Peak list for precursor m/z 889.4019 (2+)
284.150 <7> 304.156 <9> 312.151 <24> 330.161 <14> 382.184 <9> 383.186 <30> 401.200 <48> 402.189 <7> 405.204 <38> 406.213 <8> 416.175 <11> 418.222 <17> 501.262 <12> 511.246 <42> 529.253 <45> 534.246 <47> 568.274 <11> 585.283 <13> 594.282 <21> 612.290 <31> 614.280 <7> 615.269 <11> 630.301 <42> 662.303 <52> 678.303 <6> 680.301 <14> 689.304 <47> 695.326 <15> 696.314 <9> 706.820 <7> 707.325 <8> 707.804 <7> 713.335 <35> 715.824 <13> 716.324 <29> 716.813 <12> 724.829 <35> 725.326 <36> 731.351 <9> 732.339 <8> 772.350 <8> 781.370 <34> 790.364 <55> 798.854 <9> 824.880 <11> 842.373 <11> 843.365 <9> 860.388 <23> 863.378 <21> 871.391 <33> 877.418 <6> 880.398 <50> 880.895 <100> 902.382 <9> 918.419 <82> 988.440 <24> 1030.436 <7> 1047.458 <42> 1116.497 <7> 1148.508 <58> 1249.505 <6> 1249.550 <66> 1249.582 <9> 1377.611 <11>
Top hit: ESLAQTTEQQQETER
ID confidence: 0.99
Mods: none
Precursor error: -13.1 ppm
Matched intensity: 81%
Cleavages seen: 13 of 14
Order taken from the database: E14-R15
Assignments: 304.156 (y2); 312.151 (b3-H2O); 330.161 (b3); 383.186 (b4-H2O); 401.200 (b4); 405.204 (y3); 501.262 (a5); 511.246 (b5-H2O); 529.253 (b5); 534.246 (y4); 612.290 (b6-H2O); 630.301 (b6); 662.303 (y5); 680.301 (y11-H2O²⁺); 689.304 (y11²⁺); 713.335 (b7-H2O); 715.824 (y12-H2O²⁺); 716.324 (y12-NH3²⁺); 724.829 (y12²⁺); 725.326 (y12²⁺ iso1); 731.351 (b7); 772.350 (y6-H2O); 781.370 (y13²⁺); 790.364 (y6); 824.880 (y14²⁺); 842.373 (b8-H2O); 843.365 (b8-NH3); 860.388 (b8); 880.398 (precursor-H2O²⁺); 880.895 (precursor-NH3²⁺); 918.419 (y7); 988.440 (b9); 1030.436 (y8-NH3); 1047.458 (y8); 1116.497 (b10); 1148.508 (y9); 1249.550 (y10); 1377.611 (y11)

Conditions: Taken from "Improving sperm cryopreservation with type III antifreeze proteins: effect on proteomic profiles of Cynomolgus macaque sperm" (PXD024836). Sample conditions: organism: Macaca fascicularis; material: sperm. Digestion was done with trypsin. The instrument in this experiment was timsTOF Pro.